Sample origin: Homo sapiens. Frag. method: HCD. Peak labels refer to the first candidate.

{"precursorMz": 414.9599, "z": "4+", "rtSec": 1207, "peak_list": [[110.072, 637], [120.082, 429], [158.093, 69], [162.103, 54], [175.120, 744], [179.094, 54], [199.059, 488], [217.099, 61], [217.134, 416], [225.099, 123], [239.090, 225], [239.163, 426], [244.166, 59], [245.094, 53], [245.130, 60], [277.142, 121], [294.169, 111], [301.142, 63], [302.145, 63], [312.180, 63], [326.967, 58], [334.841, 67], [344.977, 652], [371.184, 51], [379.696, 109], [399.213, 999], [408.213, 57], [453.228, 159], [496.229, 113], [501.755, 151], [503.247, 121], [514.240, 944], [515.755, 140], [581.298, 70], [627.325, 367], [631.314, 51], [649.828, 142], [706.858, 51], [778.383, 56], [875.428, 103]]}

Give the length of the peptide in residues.
Residues: 14.

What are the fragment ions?
175.120 y1; 312.180 y2; 399.213 y3; 514.240 y4; 627.325 y5; 503.247 y9++; 581.298 y10++; 649.828 y11++; 706.858 y12++; 245.130 b2; 496.229 b4; 515.755 b9++; 158.093 y1-NH3; 294.169 y2-H2O; 875.428 b8-H2O; 217.134 a2; 225.099 internal SH; 408.213 internal NHR; 110.072 imm(H); 120.082 imm(F)

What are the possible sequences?
PFNHRPGSHLDSHR (0.99)

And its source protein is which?
Drebrin (DBN1, Q16643), residues 313 to 326.

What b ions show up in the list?
b2, b4 and b9.